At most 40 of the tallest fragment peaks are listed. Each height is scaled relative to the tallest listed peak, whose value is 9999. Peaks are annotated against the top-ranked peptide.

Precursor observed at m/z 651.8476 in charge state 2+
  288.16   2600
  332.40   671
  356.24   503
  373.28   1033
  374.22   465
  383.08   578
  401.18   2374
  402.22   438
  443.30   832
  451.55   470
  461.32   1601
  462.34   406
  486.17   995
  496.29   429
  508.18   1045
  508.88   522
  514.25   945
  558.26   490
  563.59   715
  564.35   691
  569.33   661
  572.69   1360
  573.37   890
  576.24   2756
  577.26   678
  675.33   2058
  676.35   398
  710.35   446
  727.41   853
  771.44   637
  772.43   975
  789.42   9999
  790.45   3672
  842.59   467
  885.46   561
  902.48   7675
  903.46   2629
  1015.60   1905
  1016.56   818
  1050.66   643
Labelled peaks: 332.40 = y2; 461.32 = y3; 576.24 = y4; 675.33 = y5; 789.42 = y6; 902.48 = y7; 1015.60 = y8; 508.18 = y8 2+; 572.69 = y9 2+; 288.16 = b3; 401.18 = b4; 514.25 = b5; 727.41 = b7; 842.59 = b8; 443.30 = y3-H2O; 558.26 = y4-H2O; 771.44 = y6-H2O; 772.43 = y6-NH3; 885.46 = y7-NH3; 383.08 = b4-H2O; 496.29 = b5-H2O; 710.35 = b7-NH3; 373.28 = a4; 402.22 = b4 isotope; 462.34 = y3 isotope; 577.26 = y4 isotope; 676.35 = y5 isotope; 790.45 = y6 isotope; 903.46 = y7 isotope; 1016.56 = y8 isotope
Match: TGEIINVDEK(cam)K
P(correct): 0.70
Not ruled out: TGEIINVDEKK(cam) - 0.05
Measured neutral mass: 1301.681 Da

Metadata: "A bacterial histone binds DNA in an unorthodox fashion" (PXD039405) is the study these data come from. Conditions of this sample: organism: Bdellovibrio bacteriovorus; material: cells; extract: sucrose gradient top fraction (soluble cytosolic proteins); method: LTQ Orbitrap Velos, CID, 120 min stepped gradient. Proteolysis was carried out with trypsin. Note that fragmentation was by CID. Fragment masses are of low resolution, good to about 0.5 m/z.